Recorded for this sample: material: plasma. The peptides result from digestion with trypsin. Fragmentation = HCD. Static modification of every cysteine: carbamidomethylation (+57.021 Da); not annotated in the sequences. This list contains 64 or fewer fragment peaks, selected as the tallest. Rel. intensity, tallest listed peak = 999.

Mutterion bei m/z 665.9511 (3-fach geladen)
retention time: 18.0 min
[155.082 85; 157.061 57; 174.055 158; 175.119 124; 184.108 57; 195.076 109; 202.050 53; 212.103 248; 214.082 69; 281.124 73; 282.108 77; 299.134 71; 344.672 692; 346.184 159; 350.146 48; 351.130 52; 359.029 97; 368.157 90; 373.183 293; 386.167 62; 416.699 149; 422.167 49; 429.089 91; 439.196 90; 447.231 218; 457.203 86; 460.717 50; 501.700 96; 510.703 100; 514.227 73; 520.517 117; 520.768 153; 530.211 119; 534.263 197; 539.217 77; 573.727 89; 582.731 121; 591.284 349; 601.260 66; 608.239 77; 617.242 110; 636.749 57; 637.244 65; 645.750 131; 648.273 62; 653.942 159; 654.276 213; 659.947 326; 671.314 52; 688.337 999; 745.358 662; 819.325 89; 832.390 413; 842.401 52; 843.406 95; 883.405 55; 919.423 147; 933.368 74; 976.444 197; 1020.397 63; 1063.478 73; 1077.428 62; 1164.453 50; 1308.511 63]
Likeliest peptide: NPSSAGSW(diox)NSGSSGPGSTGNR - 90%
Molecular formula: C77H118N28O35
Precursor error: +0.0 ppm
Intensity explained: 71%
Cleavages seen: 18 of 20
Neutral mass: 1994.831 Da
Ions assigned:
internal GP: 155.082
y(1)+: 175.119
a(2)+: 184.108
b(2)-NH3+: 195.076
b(2)+: 212.103
b(3)-H2O+: 281.124
b(3)-NH3+: 282.108
b(3)+: 299.134
y(7)++: 344.672
y(3)+: 346.184
b(4)-H2O+: 368.157
y(8)++: 373.183
b(4)+: 386.167
y(9)++: 416.699
b(5)-H2O+: 439.196
y(4)+: 447.231
b(5)+: 457.203
b(6)+: 514.227
y(5)+: 534.263
y(6)+: 591.284
b(7)+: 601.260
parent-H2O+++: 659.947
y(7)-NH3+: 671.314
y(7)+: 688.337
y(8)+: 745.358
b(8)+: 819.325
y(9)+: 832.390
y(10)+: 919.423
b(9)+: 933.368
y(11)+: 976.444
b(10)+: 1020.397
y(12)+: 1063.478
b(11)+: 1077.428
b(12)+: 1164.453
b(14)+: 1308.511